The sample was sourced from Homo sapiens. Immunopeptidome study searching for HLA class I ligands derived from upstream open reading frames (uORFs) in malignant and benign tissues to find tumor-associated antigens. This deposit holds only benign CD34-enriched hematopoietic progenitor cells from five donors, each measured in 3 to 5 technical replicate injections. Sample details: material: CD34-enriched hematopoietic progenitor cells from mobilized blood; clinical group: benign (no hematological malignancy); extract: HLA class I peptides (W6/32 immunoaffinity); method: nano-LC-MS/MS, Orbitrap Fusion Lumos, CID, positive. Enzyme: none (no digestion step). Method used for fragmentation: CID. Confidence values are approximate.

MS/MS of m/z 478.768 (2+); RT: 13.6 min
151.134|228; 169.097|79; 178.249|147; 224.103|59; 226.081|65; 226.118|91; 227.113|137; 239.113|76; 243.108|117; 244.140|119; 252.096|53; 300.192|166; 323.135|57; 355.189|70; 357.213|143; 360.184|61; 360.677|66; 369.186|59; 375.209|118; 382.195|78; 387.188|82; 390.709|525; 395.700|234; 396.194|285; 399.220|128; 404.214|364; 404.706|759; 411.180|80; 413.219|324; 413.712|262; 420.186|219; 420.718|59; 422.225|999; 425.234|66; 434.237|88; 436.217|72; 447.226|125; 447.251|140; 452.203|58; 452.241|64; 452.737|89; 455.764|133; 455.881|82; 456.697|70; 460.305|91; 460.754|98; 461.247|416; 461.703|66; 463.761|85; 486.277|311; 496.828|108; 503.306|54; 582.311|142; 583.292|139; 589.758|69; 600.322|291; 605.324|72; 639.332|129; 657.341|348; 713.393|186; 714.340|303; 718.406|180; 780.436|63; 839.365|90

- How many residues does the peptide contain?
  A total of 9 residues.

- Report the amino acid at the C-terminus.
  L/I, that is, leucine or isoleucine.

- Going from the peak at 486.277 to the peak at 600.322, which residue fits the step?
  gap=114.045; residue=asparagine (N); residue mass=114.043

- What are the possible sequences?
    SRNKNGPAL (prob. 0.99)

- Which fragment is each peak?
  226.118 = internal-GPA, 227.113 = b2-NH3, 244.140 = b2, 300.192 = y3, 357.213 = y4, 369.186 = b7-NH3²⁺, 404.214 = b8-H2O²⁺, 404.706 = b8-NH3²⁺, 413.219 = b8²⁺, 486.277 = b4, 582.311 = b5-H2O, 583.292 = b5-NH3, 600.322 = b5, 639.332 = b6-H2O, 657.341 = b6, 713.393 = y7